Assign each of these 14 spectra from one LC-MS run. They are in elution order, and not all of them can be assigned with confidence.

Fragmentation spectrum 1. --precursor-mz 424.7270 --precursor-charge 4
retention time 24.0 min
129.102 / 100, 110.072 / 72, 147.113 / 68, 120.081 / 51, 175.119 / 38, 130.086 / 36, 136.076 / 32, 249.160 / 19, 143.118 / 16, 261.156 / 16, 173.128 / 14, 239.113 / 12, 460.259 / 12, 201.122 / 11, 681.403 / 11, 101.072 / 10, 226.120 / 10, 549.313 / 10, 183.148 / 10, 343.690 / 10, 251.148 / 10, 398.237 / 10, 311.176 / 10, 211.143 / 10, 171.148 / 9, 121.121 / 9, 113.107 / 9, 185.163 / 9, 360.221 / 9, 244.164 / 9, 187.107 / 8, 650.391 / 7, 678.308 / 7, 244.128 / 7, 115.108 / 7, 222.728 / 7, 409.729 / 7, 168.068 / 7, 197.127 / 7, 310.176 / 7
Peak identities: y1 = 147.11, y2 = 261.16, y3 = 360.22, y6 = 681.40, y7++ = 409.73, y8++ = 460.26, b6 = 678.31, y1-H2O = 129.10, y1-NH3 = 130.09, y2-NH3 = 244.13, b4-H2O = 398.24, immonium H = 110.07
Putative peptide: KLSSM(ox)DVTHAHLVNK
Confidence in the match: very high
Calculated monoisotopic mass: 1694.8774 Da; Mass error: +0.9 ppm; Order not fixed by the main ion series: K1-D6, A10-L12

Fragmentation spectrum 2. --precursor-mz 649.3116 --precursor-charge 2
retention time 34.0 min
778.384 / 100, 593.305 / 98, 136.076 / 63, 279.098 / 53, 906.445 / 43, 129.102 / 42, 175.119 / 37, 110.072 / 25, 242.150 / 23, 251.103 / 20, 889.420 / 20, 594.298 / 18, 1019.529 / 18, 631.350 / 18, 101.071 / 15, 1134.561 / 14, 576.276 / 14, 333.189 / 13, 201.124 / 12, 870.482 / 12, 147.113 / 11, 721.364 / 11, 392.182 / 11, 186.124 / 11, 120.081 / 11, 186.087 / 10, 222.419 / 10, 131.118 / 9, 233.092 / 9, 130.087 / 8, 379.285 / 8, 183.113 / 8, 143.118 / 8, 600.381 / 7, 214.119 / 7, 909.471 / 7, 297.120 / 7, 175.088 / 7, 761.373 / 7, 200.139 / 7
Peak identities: y1 = 175.12, y3 = 333.19, y5 = 593.31, y6 = 721.36, y7 = 778.38, y8 = 906.45, y9 = 1019.53, y10 = 1134.56, b2 = 279.10, b3 = 392.18, y5-NH3 = 576.28, y8-NH3 = 889.42, a2 = 251.10, int(QG) = 186.09, int(LQ) = 242.15, immonium Q = 101.07, immonium Y = 136.08
Putative peptide: YDLQGQPYGTR
Confidence in the match: very high
Calculated monoisotopic mass: 1296.6099 Da; Mass error: -0.9 ppm; Order not fixed by the main ion series: P7-Y8, G9-T10

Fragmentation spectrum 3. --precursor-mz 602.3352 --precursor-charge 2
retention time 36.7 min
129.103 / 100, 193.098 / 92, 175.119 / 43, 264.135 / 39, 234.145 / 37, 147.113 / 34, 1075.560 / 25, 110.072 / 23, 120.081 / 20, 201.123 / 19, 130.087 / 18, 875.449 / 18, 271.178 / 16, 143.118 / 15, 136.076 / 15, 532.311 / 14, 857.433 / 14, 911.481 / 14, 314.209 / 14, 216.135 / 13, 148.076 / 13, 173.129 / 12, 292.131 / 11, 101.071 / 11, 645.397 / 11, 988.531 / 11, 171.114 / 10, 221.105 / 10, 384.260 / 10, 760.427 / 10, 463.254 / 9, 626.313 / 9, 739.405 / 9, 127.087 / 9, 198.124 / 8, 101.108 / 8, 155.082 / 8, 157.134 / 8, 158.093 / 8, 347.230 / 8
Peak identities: y1 = 147.11, y2 = 234.15, y3 = 347.23, y6 = 532.31, y7 = 645.40, y8 = 760.43, y9 = 875.45, y10 = 988.53, y11 = 1075.56, b2 = 216.14, b9 = 857.43, y1-H2O = 129.10, y1-NH3 = 130.09, b2-H2O = 198.12, a1 = 101.11
Putative peptide: KSIDDIGGALSK
Confidence in the match: very high
Calculated monoisotopic mass: 1202.6507 Da; Mass error: +4.3 ppm; Order not fixed by the main ion series: G7-A9

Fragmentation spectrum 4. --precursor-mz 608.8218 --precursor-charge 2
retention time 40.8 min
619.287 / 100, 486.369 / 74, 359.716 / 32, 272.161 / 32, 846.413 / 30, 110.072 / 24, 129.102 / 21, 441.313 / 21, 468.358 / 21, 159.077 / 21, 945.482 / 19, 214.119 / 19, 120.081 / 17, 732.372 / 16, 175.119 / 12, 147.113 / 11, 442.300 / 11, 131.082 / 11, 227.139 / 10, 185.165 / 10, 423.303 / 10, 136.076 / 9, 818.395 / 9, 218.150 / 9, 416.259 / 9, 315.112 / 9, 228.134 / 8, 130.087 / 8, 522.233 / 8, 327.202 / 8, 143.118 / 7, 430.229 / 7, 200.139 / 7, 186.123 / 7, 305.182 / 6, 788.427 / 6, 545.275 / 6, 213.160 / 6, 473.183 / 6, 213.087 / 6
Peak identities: y1 = 147.11, y2 = 218.15, y3 = 305.18, y5 = 522.23, y6 = 619.29, y7 = 732.37, y8 = 846.41, y9 = 945.48, b2 = 159.08, b3 = 272.16, y1-H2O = 129.10, y1-NH3 = 130.09, y2-H2O = 200.14, a2 = 131.08, int(IV-CO) = 185.17, int(VN-CO) = 186.12, int(IV) = 213.16, int(VN) = 214.12, int(NL) = 228.13, int(PGC(cam)) = 315.11, int(IVN) = 327.20, int(PGC(cam)SA) = 473.18
Putative peptide: SAIVNLPGC(cam)SAK
Confidence in the match: very high
Calculated monoisotopic mass: 1215.6282 Da; Mass error: +0.7 ppm; Order not fixed by the main ion series: S1-A2, G8-C9

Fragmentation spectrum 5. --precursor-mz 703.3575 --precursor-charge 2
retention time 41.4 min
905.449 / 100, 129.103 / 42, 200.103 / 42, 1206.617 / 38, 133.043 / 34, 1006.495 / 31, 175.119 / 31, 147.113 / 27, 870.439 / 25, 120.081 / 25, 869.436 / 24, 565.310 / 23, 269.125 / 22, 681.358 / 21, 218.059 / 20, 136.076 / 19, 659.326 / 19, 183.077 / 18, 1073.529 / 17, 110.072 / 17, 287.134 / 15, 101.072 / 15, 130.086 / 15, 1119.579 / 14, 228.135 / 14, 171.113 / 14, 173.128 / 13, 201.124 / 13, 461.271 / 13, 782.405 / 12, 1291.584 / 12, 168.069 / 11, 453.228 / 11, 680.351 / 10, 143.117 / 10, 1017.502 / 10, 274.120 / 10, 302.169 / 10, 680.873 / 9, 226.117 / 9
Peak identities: y1 = 175.12, y4 = 565.31, y7 = 905.45, y7++ = 453.23, y8 = 1006.50, y9 = 1119.58, y10 = 1206.62, b2 = 200.10, b3 = 287.13, y11-NH3++ = 659.33, b2-NH3 = 183.08, b3-H2O = 269.13, int(SL-CO) = 173.13, int(SL) = 201.12, int(PQ) = 226.12, int(NL) = 228.14, immonium Q = 101.07, immonium Y = 136.08
Putative peptide: AQSLTPQDYNLR
Confidence in the match: very high
Calculated monoisotopic mass: 1404.6997 Da; Mass error: +0.5 ppm; Order not fixed by the main ion series: A1-Q2, P6-D8, Y9-L11
Another precursor seems to contribute: IGC(cam)GFSTGYGSAVK, charge 2, m/z 702.33; its peaks: y1 = 147.11, b2 = 171.11, y5 = 461.27, y7 = 681.36, y8 = 782.41, y9 = 869.44, y11 = 1073.53

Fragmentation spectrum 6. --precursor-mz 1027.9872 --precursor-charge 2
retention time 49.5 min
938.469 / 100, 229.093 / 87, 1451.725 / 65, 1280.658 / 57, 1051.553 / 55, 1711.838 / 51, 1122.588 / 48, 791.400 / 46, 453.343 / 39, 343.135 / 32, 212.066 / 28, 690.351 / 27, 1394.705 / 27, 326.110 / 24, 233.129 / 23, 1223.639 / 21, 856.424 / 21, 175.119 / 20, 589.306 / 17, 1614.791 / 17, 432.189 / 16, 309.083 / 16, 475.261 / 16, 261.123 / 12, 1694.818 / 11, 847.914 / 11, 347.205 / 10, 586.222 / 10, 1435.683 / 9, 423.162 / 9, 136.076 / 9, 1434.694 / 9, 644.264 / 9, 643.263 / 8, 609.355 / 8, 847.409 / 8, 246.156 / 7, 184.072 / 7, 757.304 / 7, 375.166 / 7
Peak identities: y1 = 175.12, y2 = 246.16, y3 = 347.21, y5 = 475.26, y6 = 589.31, y7 = 690.35, y8 = 791.40, y9 = 938.47, y10 = 1051.55, y11 = 1122.59, y12 = 1223.64, y13 = 1280.66, y14 = 1394.71, y15 = 1451.73, y16 = 1614.79, y17 = 1711.84, y17++ = 856.42, b2 = 229.09, b3 = 343.14, y15-NH3 = 1434.69, y17-NH3 = 1694.82, y17-NH3++ = 847.91, b2-NH3 = 212.07, b3-NH3 = 326.11, b4-NH3 = 423.16, b5-NH3 = 586.22, int(PY-CO) = 233.13, int(PY) = 261.12, int(NPY) = 375.17, int(NPYG) = 432.19, immonium Y = 136.08
Putative peptide: NNNPYGNGTAIFTTNGATAR isolated at M+1
Confidence in the match: high
Calculated monoisotopic mass: 2052.9613 Da; Order not fixed by the main ion series: G16-A17

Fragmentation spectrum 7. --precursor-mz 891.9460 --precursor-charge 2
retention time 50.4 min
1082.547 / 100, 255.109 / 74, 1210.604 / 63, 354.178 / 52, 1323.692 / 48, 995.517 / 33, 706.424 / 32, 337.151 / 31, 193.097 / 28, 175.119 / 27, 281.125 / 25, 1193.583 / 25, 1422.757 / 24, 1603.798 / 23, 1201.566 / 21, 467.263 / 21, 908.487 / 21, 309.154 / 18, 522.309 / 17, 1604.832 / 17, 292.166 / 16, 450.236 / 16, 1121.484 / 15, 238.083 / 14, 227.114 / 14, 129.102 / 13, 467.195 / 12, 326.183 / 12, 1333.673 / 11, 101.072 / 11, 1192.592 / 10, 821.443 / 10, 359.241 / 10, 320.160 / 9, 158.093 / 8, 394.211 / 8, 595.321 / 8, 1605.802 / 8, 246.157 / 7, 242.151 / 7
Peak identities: y1 = 175.12, y2 = 246.16, y3 = 359.24, y4 = 522.31, y6 = 706.42, y7 = 821.44, y8 = 908.49, y9 = 995.52, y10 = 1082.55, y11 = 1210.60, y12 = 1323.69, y13 = 1422.76, y1-NH3 = 158.09, y11-H2O = 1192.59, y11-NH3 = 1193.58, int(LQ) = 242.15, immonium Q = 101.07
Putative peptide: (ac)-M(ox)GNVLQSSSDAIYLAR
Confidence in the match: high
Calculated monoisotopic mass: 1781.8618 Da; Mass error: +8.8 ppm; Order not fixed by the main ion series: M1-N3, A11-I12

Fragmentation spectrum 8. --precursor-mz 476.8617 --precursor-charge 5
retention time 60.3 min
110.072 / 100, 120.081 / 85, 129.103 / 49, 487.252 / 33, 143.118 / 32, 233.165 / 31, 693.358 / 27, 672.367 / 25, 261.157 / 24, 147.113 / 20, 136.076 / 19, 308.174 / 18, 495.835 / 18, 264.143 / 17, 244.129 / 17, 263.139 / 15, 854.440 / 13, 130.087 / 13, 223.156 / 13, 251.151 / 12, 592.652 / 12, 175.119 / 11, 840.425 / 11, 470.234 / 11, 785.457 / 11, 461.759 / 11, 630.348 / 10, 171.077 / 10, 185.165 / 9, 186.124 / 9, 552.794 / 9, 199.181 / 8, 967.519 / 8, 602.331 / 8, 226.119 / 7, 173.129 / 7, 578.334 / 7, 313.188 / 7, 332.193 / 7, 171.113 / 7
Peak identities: y1 = 147.11, y2 = 261.16, y4 = 487.25, y4++ = 244.13, y5++ = 308.17, y6 = 672.37, y7 = 785.46, y8++ = 461.76, y16+++ = 592.65, y17+++ = 630.35, y1-NH3 = 130.09, a1 = 129.10, int(GL-CO) = 143.12, int(GL) = 171.11, int(GK) = 186.12, int(LH-CO) = 223.16, int(LH) = 251.15, int(RDTP) = 470.23, immonium H = 110.07, immonium F = 120.08
Putative peptide: (carb)-ITSFLVDRDTPGLHIGKPENK
Confidence in the match: high
Calculated monoisotopic mass: 2379.2547 Da; Mass error: +7.3 ppm; Order not fixed by the main ion series: I1-F4, V6-L13, P18-E19

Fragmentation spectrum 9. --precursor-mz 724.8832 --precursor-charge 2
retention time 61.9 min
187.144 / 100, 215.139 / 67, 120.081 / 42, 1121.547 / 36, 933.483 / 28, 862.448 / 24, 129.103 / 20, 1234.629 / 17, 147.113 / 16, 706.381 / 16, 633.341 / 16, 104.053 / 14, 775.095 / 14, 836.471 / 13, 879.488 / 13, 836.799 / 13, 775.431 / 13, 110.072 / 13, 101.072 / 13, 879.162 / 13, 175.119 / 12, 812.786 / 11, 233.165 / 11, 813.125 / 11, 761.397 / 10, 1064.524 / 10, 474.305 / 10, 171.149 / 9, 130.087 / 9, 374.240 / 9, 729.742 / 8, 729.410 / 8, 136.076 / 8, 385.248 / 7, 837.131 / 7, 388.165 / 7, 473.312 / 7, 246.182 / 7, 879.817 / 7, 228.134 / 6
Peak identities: y1 = 147.11, y2 = 246.18, y3 = 374.24, y4 = 473.31, y5 = 633.34, y6 = 761.40, y7 = 862.45, y8 = 933.48, y9 = 1064.52, y10 = 1121.55, y11 = 1234.63, b2 = 215.14, b4 = 385.25, y1-H2O = 129.10, y1-NH3 = 130.09, a2 = 187.14, int(VQ) = 228.13, int(QC(cam)V) = 388.17, immonium Q = 101.07, immonium M = 104.05
Putative peptide: TLLGMATQC(cam)VQVK
Confidence in the match: very high
Calculated monoisotopic mass: 1447.7527 Da; Mass error: -0.6 ppm; Order not fixed by the main ion series: T1-L2

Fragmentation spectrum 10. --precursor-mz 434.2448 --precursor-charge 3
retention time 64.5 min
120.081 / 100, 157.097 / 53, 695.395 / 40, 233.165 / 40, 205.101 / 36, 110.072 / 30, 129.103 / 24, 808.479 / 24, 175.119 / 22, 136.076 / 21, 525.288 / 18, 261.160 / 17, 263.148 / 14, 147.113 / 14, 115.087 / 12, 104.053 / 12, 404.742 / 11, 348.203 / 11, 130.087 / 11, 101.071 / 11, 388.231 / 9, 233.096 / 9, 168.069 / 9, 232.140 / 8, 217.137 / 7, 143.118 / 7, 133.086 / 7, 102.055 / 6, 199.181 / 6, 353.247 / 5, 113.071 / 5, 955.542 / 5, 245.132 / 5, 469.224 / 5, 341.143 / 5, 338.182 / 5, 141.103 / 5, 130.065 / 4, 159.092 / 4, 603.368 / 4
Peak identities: y1 = 175.12, y3 = 388.23, y4 = 525.29, y4++ = 263.15, y6 = 695.40, y6++ = 348.20, y7 = 808.48, y7++ = 404.74, y8 = 955.54, b2 = 233.10, a2 = 205.10, int(ML-CO) = 217.14, int(LF-CO) = 233.17, int(ML) = 245.13, int(LF) = 261.16, immonium M = 104.05, immonium H = 110.07, immonium F = 120.08
Putative peptide: TMLFLGLHNVR
Confidence in the match: very high
Calculated monoisotopic mass: 1299.7122 Da; Mass error: +0.3 ppm; Order not fixed by the main ion series: T1-M2, G6-L7, N9-V10

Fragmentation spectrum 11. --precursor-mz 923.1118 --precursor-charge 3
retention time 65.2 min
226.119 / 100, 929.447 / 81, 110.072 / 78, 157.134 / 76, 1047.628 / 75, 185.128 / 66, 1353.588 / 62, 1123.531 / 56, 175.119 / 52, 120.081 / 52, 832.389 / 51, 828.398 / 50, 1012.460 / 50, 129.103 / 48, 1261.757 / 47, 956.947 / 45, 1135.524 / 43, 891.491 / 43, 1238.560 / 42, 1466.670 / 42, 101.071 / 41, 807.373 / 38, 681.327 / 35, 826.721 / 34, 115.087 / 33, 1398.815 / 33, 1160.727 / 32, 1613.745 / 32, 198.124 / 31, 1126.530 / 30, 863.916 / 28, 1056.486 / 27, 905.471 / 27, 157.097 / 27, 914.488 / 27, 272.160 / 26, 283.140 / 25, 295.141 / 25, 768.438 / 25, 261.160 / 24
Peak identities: y1 = 175.12, y5 = 681.33, y6 = 828.40, y7 = 929.45, y9 = 1123.53, y10 = 1238.56, y11 = 1353.59, y12 = 1466.67, y13 = 1613.75, y13++ = 807.37, y14++ = 863.92, y16++ = 956.95, y18++ = 1056.49, y20++ = 1135.52, y22+++ = 832.39, b2 = 185.13, b3 = 272.16, y17-NH3++ = 1012.46, y20-H2O++ = 1126.53, a2 = 157.13, int(PQ-CO) = 198.12, int(PQ) = 226.12, int(LF) = 261.16, int(PQG) = 283.14, immonium Q = 101.07, immonium H = 110.07, immonium F = 120.08
Putative peptide: ALSPQGTAQGELFLDDGHTFNYQTR isolated at M+1
Confidence in the match: high
Calculated monoisotopic mass: 2765.3045 Da; Order not fixed by the main ion series: A1-L2, P4-Q5, G6-T7, A8-Q9, G10-E11, G17-H18, N21-T24

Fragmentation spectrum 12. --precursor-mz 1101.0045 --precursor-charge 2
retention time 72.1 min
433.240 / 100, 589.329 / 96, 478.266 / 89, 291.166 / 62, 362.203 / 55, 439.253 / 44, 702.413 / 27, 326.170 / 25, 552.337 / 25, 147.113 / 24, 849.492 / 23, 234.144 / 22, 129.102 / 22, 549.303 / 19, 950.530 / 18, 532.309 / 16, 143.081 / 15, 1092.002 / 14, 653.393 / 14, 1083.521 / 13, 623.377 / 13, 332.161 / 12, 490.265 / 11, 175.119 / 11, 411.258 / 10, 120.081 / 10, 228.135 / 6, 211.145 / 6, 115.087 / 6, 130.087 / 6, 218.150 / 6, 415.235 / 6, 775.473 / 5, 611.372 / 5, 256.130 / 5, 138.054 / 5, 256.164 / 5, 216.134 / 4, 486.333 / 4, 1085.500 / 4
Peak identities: y1 = 147.11, y2 = 234.14, y3 = 291.17, y4 = 362.20, y5 = 433.24, y6 = 532.31, y7 = 589.33, y8 = 702.41, y10 = 950.53, y1-H2O = 129.10, y1-NH3 = 130.09, y2-H2O = 216.13, parent-H2O++ = 1092.00, int(AA-CO) = 115.09, int(AA) = 143.08, int(GVA) = 228.14, immonium F = 120.08
Putative peptide: (ac)-LDC(cam)TTAGWGSC(cam)TFIGVAAGSK
Confidence in the match: very high
Calculated monoisotopic mass: 2199.9929 Da; Mass error: +0.7 ppm; Order not fixed by the main ion series: L1-C11, T12-F13

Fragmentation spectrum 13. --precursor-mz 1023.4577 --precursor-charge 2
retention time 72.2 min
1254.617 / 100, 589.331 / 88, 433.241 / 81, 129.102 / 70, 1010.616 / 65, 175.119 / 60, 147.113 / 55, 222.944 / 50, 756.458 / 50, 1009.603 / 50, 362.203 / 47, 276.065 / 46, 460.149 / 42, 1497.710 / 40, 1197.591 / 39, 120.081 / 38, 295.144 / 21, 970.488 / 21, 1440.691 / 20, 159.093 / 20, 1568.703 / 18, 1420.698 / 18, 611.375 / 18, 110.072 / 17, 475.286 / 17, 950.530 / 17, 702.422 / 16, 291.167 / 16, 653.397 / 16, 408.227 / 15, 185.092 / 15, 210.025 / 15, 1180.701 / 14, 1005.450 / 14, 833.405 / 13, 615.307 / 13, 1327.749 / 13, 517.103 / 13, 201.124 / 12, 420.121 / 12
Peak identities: y1 = 147.11, y3 = 291.17, y4 = 362.20, y5 = 433.24, y7 = 589.33, y8 = 702.42, y10 = 950.53, y12 = 1197.59, y13 = 1254.62, y14 = 1440.69, y15 = 1497.71, b2 = 276.07, y1-H2O = 129.10, b4-H2O = 460.15, immonium F = 120.08, immonium W = 159.09
Putative peptide: DC(cam)TTAGWGSC(cam)TFIGVAAGSK
Confidence in the match: very high
Calculated monoisotopic mass: 2044.8983 Da; Mass error: +1.3 ppm; Order not fixed by the main ion series: D1-C2, T3-A5, S9-C10, T11-F12, G14-V15, G18-S19
Another precursor seems to contribute: SGC(cam)DPSIM(ox)GIGPVPAISGALK, charge 2, m/z 1022.02; its peaks: b4 = 420.12, y5 = 475.29, y8 = 756.46, y11 = 1009.60

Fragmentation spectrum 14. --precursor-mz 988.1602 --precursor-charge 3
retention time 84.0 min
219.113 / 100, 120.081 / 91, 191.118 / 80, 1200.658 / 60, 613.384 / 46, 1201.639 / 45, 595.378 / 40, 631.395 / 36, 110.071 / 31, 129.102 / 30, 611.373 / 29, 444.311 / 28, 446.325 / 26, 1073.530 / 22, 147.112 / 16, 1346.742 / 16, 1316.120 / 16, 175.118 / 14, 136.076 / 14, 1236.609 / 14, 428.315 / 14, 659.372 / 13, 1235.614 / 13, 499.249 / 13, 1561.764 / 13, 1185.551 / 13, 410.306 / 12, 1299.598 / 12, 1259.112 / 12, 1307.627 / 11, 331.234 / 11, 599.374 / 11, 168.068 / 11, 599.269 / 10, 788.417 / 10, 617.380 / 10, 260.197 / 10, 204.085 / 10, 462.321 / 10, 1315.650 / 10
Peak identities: y1 = 147.11, y2 = 260.20, y3 = 331.23, y7 = 659.37, y8 = 788.42, y12 = 1200.66, y15 = 1561.76, y24++ = 1315.65, b2 = 219.11, b24++ = 1316.12, y1-H2O = 129.10, b24-NH3++ = 1307.63, a2 = 191.12, immonium H = 110.07, immonium F = 120.08, immonium Y = 136.08
Putative peptide: AFLNNQEYVLAHTEMPTTLEGAEAAIK isolated at M+1
Confidence in the match: low
Lower-ranked matches: AFLNN(deam)QEYVLAHTEMPTTLEGAEAAIK - very low; AFLNNQ(deam)EYVLAHTEMPTTLEGAEAAIK - very low

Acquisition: The sample derives from Homo sapiens. The sample: material: liver tissue; method: LC-MS/MS, Q Exactive HF. Fragmentation type: HCD.